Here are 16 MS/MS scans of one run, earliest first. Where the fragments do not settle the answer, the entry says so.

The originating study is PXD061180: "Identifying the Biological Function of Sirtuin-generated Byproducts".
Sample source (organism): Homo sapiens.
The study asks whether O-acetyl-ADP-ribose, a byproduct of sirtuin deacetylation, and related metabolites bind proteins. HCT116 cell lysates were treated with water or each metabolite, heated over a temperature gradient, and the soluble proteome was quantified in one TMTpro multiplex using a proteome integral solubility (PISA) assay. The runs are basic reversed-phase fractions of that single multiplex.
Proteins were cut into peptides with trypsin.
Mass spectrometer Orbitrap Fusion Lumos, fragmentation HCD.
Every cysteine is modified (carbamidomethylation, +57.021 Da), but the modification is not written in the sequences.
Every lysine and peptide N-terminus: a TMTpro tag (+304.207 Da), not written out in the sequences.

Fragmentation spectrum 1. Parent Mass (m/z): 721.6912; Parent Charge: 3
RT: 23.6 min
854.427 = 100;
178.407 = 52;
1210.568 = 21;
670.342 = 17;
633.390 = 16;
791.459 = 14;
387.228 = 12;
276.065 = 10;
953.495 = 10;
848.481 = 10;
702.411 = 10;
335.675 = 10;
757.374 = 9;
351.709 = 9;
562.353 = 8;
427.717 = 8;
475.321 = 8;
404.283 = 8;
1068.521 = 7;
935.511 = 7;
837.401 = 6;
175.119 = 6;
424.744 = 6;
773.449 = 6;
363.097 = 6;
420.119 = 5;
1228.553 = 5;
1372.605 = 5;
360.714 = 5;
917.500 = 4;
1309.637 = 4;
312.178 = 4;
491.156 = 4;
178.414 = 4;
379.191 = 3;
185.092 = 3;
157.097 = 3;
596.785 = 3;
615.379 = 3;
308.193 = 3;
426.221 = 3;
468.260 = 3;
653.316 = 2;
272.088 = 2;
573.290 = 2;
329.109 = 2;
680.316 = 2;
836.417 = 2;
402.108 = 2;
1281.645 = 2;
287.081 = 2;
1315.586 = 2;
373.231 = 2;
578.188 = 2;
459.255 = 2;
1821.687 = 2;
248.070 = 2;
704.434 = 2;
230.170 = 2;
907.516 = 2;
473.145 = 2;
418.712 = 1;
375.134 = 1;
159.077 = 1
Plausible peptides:
#1 VASASAGSCDVPSPFNHR, 0.99
Fragment matches:
157.10 → int(PS-CO)
159.08 → int(AS)
175.12 → y1
185.09 → int(PS)
248.07 → int(SC)
276.07 → int(CD)
312.18 → y2
335.68 → y5^2
363.10 → int(SCD)
375.13 → int(CDV)
379.19 → y6^2
404.28 → b1
418.71 → y7-H2O^2
420.12 → int(GSCD)
426.22 → y3
427.72 → y7^2
475.32 → b2
562.35 → b3
573.29 → y4
615.38 → b4-H2O
633.39 → b4
653.32 → y5-NH3
670.34 → y5
680.32 → int(PSPFNH)
702.41 → b5-H2O
757.37 → y6
773.45 → b6-H2O
791.46 → b6
836.42 → y7-H2O
837.40 → y7-NH3
848.48 → b7
854.43 → y7
907.52 → a8
917.50 → b8-H2O
935.51 → b8
953.50 → y8
1068.52 → y9
1210.57 → b10
1228.55 → y10
1281.65 → a11
1309.64 → b11
1315.59 → y11
1372.61 → y12

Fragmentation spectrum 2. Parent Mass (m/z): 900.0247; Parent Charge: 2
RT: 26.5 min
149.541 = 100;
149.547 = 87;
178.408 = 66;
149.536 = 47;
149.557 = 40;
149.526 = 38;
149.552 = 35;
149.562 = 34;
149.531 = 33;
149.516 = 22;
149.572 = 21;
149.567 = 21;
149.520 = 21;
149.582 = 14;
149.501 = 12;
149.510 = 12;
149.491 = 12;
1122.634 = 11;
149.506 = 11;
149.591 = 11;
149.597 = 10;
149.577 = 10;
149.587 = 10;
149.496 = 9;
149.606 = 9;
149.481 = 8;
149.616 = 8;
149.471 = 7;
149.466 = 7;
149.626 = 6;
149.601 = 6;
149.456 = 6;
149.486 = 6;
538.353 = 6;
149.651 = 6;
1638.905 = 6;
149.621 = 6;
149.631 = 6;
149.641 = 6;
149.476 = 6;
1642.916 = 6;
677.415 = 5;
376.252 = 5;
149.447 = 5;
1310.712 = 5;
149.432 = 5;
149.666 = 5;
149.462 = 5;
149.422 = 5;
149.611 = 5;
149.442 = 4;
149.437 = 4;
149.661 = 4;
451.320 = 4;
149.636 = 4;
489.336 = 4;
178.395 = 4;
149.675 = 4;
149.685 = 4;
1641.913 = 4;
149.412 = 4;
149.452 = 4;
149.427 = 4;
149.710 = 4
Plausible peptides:
#1 AISTPASSEISK, 0.50
Fragment matches:
376.25 → b1
451.32 → y1
489.34 → b2
538.35 → y2
677.42 → b4
1122.63 → y8
1310.71 → y10

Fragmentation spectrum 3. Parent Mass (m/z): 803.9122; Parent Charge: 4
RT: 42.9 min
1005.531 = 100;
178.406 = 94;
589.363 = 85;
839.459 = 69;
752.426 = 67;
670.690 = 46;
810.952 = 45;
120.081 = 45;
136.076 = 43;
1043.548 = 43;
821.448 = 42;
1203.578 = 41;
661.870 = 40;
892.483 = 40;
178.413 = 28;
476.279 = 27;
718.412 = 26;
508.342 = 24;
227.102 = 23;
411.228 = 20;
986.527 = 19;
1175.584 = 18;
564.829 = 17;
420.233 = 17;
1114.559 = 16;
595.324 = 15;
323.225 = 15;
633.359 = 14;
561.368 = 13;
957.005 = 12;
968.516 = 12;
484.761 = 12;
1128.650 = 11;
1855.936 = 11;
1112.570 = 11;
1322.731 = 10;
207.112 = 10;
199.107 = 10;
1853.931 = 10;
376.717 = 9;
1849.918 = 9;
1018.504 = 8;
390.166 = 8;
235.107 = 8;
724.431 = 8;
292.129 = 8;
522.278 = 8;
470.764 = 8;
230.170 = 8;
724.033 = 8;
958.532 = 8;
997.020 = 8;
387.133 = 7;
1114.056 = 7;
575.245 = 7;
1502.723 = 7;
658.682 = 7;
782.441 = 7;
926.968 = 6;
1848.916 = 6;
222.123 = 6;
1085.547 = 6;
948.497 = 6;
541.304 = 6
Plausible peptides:
#1 SGSSPGLRDGSGTPSRHSLSGSSPGM(ox)K as its M+2 isotope, 0.45
#2 SGSSPGLRDGSGTPSRHSLSGSSP(ox)GMK as its M+2 isotope, 0.10
Fragment matches (first sequence):
376.72 → y4^2
411.23 → y5-H2O^2
420.23 → y5^2
752.43 → y4
821.45 → y5-H2O
839.46 → y5
1114.56 → b20^2

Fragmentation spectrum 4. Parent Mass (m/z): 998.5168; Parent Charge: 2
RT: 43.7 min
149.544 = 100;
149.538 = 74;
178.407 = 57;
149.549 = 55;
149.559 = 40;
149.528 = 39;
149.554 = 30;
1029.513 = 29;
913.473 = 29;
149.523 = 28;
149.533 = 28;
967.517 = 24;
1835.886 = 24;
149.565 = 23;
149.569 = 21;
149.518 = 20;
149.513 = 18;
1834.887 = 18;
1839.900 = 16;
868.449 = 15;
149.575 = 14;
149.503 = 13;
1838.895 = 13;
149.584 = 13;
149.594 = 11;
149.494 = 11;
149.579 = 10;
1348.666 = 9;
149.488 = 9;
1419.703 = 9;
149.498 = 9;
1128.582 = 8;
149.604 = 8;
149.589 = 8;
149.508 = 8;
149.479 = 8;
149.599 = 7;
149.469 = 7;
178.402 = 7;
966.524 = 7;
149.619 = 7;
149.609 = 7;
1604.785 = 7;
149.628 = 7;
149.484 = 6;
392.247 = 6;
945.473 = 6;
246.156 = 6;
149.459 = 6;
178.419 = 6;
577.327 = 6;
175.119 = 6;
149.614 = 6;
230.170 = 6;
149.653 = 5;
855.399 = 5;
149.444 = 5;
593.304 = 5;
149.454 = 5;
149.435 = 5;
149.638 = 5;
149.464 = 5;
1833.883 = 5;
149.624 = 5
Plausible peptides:
#1 SGQAGYVPCNILGEAR, 0.85
Fragment matches:
175.12 → y1
246.16 → y2
392.25 → b1
577.33 → b3
868.45 → b6
967.52 → b7
1029.51 → y9
1128.58 → y10
1348.67 → y12
1419.70 → y13
1604.79 → y15

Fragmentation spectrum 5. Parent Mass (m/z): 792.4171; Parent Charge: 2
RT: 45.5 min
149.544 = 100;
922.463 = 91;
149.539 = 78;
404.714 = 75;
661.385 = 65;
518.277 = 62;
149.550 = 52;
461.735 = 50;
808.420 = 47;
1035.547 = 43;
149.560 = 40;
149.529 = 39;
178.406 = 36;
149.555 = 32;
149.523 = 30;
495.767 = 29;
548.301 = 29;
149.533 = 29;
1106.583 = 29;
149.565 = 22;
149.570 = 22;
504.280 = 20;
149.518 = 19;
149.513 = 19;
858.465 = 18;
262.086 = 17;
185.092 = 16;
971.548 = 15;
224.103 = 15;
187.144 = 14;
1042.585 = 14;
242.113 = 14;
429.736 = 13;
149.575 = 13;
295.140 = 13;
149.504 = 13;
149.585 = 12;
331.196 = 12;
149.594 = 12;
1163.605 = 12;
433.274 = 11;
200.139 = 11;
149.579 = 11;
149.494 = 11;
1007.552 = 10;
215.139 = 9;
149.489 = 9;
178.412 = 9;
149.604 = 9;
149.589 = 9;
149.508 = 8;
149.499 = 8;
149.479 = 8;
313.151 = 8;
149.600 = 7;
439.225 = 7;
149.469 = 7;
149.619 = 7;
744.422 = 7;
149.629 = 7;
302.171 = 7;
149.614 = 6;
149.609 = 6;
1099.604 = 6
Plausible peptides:
#1 QDLM(ox)NIAGTTLS, 0.99
Fragment matches:
302.17 → y3-H2O
433.27 → b1
548.30 → b2
661.39 → b3
744.42 → b4-CH4SO
808.42 → b4
858.47 → b5-CH4SO
922.46 → b5
971.55 → b6-CH4SO
1007.55 → a6
1035.55 → b6
1042.59 → b7-CH4SO
1099.60 → b8-CH4SO
1106.58 → b7
1163.61 → b8

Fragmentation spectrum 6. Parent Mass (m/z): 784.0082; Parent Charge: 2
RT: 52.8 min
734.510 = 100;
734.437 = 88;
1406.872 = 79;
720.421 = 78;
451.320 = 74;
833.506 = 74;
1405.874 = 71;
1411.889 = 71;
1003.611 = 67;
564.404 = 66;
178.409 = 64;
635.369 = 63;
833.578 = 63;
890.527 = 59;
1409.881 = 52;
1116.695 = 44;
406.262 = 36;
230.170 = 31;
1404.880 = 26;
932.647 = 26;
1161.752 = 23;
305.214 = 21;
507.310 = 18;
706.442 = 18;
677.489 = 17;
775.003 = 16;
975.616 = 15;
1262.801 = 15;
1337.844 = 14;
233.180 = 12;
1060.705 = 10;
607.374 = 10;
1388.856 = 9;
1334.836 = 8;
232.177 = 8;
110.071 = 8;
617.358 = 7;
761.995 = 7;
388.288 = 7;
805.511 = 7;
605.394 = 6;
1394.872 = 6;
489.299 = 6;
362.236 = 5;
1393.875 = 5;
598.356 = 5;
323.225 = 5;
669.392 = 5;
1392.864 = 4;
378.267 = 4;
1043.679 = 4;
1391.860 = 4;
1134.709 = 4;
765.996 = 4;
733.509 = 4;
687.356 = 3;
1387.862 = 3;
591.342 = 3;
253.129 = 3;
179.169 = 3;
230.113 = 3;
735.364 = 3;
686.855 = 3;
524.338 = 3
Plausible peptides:
#1 TTQVVGILK, 0.99
Fragment matches:
230.11 → int(TQ)
305.21 → whole tag
378.27 → a1
406.26 → b1
451.32 → y1
489.30 → b2-H2O
507.31 → b2
564.40 → y2
607.37 → a3
617.36 → b3-H2O
635.37 → b3
677.49 → y3
706.44 → a4
734.44 → b4
734.51 → y4
775.00 → parent-H2O^2
805.51 → a5
833.51 → b5
833.58 → y5
890.53 → b6
932.65 → y6
975.62 → a7
1003.61 → b7
1043.68 → y7-NH3
1060.71 → y7
1116.70 → b8
1161.75 → y8

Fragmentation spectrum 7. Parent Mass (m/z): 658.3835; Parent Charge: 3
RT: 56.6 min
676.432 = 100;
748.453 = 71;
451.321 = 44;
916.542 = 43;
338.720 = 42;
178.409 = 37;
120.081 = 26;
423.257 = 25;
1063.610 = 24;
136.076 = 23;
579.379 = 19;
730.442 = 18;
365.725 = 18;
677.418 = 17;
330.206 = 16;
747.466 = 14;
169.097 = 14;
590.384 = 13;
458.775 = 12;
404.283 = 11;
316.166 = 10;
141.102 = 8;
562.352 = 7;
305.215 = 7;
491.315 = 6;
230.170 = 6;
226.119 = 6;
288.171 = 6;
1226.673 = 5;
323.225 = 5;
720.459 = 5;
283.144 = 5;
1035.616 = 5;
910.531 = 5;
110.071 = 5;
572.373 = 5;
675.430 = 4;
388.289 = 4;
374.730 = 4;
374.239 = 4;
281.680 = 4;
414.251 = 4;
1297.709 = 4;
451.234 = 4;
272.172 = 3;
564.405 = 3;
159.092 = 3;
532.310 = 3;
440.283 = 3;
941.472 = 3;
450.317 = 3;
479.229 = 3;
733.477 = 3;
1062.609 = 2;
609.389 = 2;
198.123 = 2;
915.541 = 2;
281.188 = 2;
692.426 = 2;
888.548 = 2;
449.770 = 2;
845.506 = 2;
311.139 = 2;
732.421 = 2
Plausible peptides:
#1 VSVSAPAFYAPQK, 0.99
Fragment matches:
120.08 → immonium F
136.08 → immonium Y
141.10 → int(AP-CO)
169.10 → int(AP)
198.12 → int(PQ-CO)
226.12 → int(PQ)
281.68 → y2-NH3^2
283.14 → int(FY-CO)
305.22 → whole tag
311.14 → int(FY)
316.17 → int(PAF)
330.21 → y3-NH3^2
338.72 → y3^2
365.73 → y4-NH3^2
374.24 → y4^2
404.28 → b1
451.32 → y1
479.23 → int(PAFY)
491.32 → b2
562.35 → y2-NH3
572.37 → b3-H2O
579.38 → y2
590.38 → b3
676.43 → y3
677.42 → b4
720.46 → a5
730.44 → b5-H2O
747.47 → y4
748.45 → b5
845.51 → b6
888.55 → a7
910.53 → y5
916.54 → b7
1035.62 → a8
1063.61 → b8
1226.67 → b9
1297.71 → b10

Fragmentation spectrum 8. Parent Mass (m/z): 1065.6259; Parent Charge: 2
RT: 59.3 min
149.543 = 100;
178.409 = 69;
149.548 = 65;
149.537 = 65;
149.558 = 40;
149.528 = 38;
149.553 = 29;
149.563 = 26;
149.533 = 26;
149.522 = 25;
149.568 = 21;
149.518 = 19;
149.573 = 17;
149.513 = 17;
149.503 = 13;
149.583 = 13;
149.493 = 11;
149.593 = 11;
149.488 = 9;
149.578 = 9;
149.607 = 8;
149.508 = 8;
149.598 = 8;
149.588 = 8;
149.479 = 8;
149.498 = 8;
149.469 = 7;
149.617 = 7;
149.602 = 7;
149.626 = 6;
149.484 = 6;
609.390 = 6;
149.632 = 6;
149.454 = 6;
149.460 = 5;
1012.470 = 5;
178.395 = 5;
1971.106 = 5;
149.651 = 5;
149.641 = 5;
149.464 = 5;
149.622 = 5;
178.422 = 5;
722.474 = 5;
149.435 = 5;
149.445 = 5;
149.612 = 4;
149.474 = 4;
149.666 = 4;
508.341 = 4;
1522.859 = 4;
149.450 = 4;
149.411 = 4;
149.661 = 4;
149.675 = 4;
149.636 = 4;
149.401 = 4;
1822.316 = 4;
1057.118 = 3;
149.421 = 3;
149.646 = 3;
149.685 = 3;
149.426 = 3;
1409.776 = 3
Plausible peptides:
#1 TLNQNGYTLVITGK, 0.40
Fragment matches:
508.34 → y2
609.39 → y3
722.47 → y4
1057.12 → parent-NH3^2

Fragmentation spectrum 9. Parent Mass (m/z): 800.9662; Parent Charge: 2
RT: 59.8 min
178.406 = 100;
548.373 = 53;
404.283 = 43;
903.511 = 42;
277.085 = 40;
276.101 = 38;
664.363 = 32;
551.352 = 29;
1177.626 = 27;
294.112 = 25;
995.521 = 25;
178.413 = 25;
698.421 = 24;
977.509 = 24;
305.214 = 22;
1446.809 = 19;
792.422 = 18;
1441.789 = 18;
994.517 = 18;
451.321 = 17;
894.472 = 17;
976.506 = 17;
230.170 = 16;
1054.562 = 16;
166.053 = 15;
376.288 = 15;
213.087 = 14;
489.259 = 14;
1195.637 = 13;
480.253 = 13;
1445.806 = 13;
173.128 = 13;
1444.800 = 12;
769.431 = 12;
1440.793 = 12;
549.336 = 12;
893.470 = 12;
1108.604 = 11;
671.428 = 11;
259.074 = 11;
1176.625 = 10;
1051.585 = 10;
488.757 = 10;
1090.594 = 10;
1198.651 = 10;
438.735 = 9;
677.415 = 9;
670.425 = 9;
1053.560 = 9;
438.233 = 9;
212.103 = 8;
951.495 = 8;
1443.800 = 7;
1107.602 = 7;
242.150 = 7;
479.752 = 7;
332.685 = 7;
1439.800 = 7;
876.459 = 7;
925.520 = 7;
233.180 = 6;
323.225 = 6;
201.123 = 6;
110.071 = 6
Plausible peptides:
#1 VFFPEEPK, 0.99
Fragment matches:
305.21 → whole tag
376.29 → a1
404.28 → b1
451.32 → y1
548.37 → y2
551.35 → b2
670.43 → a3
677.42 → y3
698.42 → b3
903.51 → y5
1053.56 → b6

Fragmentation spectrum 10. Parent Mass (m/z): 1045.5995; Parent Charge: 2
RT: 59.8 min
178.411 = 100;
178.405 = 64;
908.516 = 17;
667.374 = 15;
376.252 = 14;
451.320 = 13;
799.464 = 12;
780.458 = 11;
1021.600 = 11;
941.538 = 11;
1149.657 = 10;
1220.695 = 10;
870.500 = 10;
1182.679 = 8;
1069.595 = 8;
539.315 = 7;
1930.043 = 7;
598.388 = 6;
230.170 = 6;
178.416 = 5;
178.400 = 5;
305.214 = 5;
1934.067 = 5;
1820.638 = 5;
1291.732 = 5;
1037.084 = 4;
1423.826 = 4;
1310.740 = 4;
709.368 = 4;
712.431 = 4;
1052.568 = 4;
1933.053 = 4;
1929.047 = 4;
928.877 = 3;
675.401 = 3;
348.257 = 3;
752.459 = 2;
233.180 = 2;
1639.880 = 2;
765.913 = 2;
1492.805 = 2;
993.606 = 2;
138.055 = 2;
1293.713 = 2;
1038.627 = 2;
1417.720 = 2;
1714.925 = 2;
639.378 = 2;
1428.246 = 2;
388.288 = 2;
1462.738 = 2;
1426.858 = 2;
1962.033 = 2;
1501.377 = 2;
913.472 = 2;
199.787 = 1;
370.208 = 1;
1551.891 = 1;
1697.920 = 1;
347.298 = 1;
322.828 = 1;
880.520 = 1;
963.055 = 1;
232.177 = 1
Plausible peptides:
#1 AYQLQLQAASNFK, 0.99
Fragment matches:
305.21 → whole tag
348.26 → a1
370.21 → int(QLQ)
376.25 → b1
451.32 → y1
539.32 → b2
598.39 → y2
639.38 → a3
667.37 → b3
712.43 → y3
752.46 → a4
780.46 → b4
799.46 → y4
870.50 → y5
880.52 → a5
908.52 → b5
941.54 → y6
993.61 → a6
1021.60 → b6
1037.08 → parent-NH3^2
1052.57 → y7-NH3
1069.60 → y7
1149.66 → b7
1182.68 → y8
1220.70 → b8
1291.73 → b9
1293.71 → y9-NH3
1310.74 → y9
1423.83 → y10
1492.81 → b11
1551.89 → y11
1639.88 → b12
1697.92 → y12-NH3

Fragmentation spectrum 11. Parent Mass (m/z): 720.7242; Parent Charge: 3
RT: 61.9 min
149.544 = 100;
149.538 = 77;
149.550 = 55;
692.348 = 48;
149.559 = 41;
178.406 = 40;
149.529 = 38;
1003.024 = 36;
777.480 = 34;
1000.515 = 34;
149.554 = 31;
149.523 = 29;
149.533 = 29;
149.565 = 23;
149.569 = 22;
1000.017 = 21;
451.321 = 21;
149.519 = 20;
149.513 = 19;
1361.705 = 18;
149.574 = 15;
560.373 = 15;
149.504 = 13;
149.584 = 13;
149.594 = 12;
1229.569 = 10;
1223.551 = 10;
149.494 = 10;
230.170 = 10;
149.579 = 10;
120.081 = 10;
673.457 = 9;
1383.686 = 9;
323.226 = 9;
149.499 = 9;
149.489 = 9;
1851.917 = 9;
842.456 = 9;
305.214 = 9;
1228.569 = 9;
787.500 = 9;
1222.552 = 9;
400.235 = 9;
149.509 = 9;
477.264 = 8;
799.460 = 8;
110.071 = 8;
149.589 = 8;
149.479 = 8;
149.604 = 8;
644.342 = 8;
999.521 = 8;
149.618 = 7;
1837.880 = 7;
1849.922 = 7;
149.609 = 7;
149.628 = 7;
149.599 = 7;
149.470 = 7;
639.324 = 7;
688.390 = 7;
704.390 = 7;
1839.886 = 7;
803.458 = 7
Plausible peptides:
#1 GDINVLLCGDPGTAK and a sodium ion in place of a proton (+21.982 Da), position not fixed by the fragments, 0.35
Fragment matches:
305.21 → whole tag
451.32 → y1
477.26 → b2
704.39 → b4
777.48 → y5
803.46 → b5
842.46 → y13^2
1383.69 → b10

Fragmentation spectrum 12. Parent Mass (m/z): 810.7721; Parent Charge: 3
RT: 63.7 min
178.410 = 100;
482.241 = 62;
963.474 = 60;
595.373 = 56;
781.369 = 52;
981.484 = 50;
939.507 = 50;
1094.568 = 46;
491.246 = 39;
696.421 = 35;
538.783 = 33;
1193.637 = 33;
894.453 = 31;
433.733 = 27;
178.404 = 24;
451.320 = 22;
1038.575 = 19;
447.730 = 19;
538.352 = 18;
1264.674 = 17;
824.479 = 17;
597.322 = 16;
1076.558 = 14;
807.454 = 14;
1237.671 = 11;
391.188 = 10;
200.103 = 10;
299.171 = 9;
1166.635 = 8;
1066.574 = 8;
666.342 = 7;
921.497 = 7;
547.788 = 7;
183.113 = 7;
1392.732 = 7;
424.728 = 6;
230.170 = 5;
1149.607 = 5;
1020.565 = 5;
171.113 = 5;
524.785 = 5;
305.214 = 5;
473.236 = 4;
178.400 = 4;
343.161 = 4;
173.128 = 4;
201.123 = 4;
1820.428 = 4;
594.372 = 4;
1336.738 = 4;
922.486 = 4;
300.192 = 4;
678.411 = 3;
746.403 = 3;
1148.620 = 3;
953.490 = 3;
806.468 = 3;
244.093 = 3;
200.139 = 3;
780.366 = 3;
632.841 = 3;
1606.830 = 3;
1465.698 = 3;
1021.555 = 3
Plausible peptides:
#1 Q(-nh3)SYDISIVAQVDQTGSK, 0.70
Fragment matches:
171.11 → int(VA)
173.13 → int(IS-CO)
183.11 → int(IS-H2O)
200.10 → int(AQ)
201.12 → int(IS)
244.09 → int(DQ)
299.17 → int(VAQ)
300.19 → int(SIV)
305.21 → whole tag
343.16 → int(QVD)
451.32 → y1
538.35 → y2
595.37 → y3
666.34 → b3
678.41 → y4-H2O
696.42 → y4
781.37 → b4
806.47 → y5-H2O
807.45 → y5-NH3
824.48 → y5
894.45 → b5
921.50 → y6-H2O
922.49 → y6-NH3
939.51 → y6
953.49 → a6
963.47 → b6-H2O
981.48 → b6
1020.57 → y7-H2O
1021.56 → y7-NH3
1038.58 → y7
1066.57 → a7
1076.56 → b7-H2O
1094.57 → b7
1148.62 → y8-H2O
1149.61 → y8-NH3
1166.64 → y8
1193.64 → b8
1237.67 → y9
1264.67 → b9
1336.74 → y10
1392.73 → b10
1606.83 → b12

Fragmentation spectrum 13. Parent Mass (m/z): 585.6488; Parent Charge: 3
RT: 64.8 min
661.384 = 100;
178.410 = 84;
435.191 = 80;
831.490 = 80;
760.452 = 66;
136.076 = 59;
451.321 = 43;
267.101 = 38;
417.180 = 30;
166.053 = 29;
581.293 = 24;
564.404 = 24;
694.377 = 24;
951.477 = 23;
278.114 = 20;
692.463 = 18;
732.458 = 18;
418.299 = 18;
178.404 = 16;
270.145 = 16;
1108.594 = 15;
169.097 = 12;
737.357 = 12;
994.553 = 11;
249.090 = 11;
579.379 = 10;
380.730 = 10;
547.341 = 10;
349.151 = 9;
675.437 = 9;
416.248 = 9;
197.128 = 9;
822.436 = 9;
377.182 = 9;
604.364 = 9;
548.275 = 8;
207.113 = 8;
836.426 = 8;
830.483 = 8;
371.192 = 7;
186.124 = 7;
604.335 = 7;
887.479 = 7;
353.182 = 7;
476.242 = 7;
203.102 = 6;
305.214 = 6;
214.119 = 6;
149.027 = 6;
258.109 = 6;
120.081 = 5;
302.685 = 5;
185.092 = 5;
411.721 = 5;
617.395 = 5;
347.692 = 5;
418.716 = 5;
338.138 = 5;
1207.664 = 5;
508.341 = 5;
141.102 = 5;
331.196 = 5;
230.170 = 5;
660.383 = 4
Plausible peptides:
#1 LEGGVAYNVIPATM(ox), 0.99
Fragment matches:
136.08 → immonium Y
141.10 → int(PA-CO)
166.05 → y1
169.10 → int(PA)
186.12 → int(NV-CO)
203.10 → y2-CH4SO
214.12 → int(NV)
249.09 → y2-H2O
267.10 → y2
270.15 → int(PAT)
278.11 → int(YN)
305.21 → whole tag
338.14 → y3
349.15 → int(AYN)
371.19 → y4-CH4SO
377.18 → int(YNV)
417.18 → y4-H2O
418.30 → b1
435.19 → y4
547.34 → b2
548.28 → y5
604.36 → b3
661.38 → b4
732.46 → a5
760.45 → b5
831.49 → b6
994.55 → b7
1108.59 → b8
1207.66 → b9

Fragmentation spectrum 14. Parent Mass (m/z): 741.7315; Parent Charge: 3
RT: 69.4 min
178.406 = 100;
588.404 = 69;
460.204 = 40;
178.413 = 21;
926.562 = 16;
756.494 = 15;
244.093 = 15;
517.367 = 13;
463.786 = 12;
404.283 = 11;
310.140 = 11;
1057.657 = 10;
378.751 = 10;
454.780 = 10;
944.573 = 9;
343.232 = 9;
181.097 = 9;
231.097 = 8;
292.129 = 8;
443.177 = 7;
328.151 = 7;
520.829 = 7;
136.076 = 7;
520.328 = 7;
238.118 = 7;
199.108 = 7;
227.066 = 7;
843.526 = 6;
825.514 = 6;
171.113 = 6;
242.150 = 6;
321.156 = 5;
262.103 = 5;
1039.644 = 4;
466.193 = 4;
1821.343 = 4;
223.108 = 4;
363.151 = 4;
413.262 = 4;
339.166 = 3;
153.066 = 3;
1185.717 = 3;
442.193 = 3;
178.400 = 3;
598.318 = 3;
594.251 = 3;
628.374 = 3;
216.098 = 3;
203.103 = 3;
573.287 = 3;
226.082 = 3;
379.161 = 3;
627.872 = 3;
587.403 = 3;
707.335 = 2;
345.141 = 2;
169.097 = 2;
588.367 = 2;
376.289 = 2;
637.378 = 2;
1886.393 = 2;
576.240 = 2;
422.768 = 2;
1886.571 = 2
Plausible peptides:
#1 VLAPASTLQSSYQIPTEN, 0.99
Fragment matches:
136.08 → immonium Y
169.10 → int(AP)
171.11 → int(PT-CO)
181.10 → int(PT-H2O)
199.11 → int(PT)
203.10 → int(TE-CO)
216.10 → int(QS)
231.10 → int(TE)
242.15 → int(LQ)
244.09 → y2-H2O
262.10 → y2
292.13 → int(YQ)
310.14 → int(PTE-H2O)
328.15 → int(PTE)
345.14 → y3-H2O
363.15 → y3
376.29 → a1
379.16 → int(SYQ)
404.28 → b1
442.19 → y4-H2O
443.18 → y4-NH3
460.20 → y4
466.19 → int(QSSY)
517.37 → b2
573.29 → y5
588.40 → b3
598.32 → int(PASTLQ)
756.49 → b5
825.51 → b6-H2O
843.53 → b6
926.56 → b7-H2O
944.57 → b7
1039.64 → b8-H2O
1057.66 → b8
1185.72 → b9

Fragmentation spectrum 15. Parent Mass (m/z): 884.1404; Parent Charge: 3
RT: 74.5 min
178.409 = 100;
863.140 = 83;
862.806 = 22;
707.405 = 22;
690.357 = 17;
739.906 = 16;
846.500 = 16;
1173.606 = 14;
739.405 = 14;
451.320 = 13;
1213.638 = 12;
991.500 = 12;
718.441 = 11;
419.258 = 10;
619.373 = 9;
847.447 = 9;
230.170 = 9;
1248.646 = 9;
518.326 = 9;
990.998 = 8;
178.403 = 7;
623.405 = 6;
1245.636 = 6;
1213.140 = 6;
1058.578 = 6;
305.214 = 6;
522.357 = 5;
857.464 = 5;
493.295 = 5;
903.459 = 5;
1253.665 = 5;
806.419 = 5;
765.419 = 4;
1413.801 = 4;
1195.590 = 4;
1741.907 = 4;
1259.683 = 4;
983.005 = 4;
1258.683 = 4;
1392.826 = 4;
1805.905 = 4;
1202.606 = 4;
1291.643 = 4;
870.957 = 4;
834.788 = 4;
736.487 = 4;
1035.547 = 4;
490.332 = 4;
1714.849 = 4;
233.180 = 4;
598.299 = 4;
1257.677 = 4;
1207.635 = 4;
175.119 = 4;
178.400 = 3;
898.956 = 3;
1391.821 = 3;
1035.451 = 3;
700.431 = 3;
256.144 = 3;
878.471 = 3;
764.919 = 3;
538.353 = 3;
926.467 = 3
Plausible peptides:
#1 NVTVQPDDPISFM(ox)QLTAK + a sodium ion in place of a proton (+21.982 Da) (site open), 0.90
Fragment matches:
305.21 → whole tag
419.26 → b1
451.32 → y1
490.33 → a2
518.33 → b2
522.36 → y2
619.37 → b3
623.41 → y3
700.43 → b4-H2O
718.44 → b4
736.49 → y4
846.50 → b5
862.81 → parent-CH4SO^3
878.47 → parent-NH3^3
1058.58 → b7
1195.59 → b8
1391.82 → y10-CH4SO
1392.83 → y10-CH4SO M+1

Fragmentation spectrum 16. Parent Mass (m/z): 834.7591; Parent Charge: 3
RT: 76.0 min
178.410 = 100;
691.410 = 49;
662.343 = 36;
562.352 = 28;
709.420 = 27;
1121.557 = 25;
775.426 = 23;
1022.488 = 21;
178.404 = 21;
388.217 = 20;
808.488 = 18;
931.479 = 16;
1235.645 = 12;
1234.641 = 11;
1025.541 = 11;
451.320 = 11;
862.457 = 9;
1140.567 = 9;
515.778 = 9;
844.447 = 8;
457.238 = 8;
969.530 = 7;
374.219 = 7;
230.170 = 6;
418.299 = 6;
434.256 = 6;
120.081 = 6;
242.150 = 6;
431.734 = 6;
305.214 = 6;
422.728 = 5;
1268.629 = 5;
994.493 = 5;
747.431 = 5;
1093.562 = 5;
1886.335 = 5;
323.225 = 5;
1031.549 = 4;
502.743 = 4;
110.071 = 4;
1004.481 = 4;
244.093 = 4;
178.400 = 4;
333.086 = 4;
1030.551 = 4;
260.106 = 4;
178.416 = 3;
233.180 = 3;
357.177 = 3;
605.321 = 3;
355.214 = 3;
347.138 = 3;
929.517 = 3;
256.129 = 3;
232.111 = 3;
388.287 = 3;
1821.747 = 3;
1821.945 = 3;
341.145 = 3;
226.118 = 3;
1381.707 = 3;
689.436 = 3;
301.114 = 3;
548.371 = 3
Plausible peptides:
#1 EGGGGISCVLQDGCVFE(-h2o)K, 0.90
Fragment matches:
120.08 → immonium F
232.11 → int(CV-CO)
242.15 → int(LQ)
244.09 → int(QD)
260.11 → int(CV)
301.11 → int(QDG)
305.21 → whole tag
333.09 → int(DGC)
347.14 → int(SCV)
355.21 → y3^2
357.18 → int(LQD)
434.26 → b1
451.32 → y1
562.35 → y2
605.32 → b4
662.34 → b5
691.41 → y3-H2O
709.42 → y3
747.43 → a6
775.43 → b6
808.49 → y4
844.45 → b7-H2O
862.46 → b7
994.49 → a8
1004.48 → b8-H2O
1022.49 → b8
1025.54 → y6
1093.56 → a9
1121.56 → b9
1140.57 → y7
1234.64 → b10
1235.65 → b10 M+1
1268.63 → y8
1381.71 → y9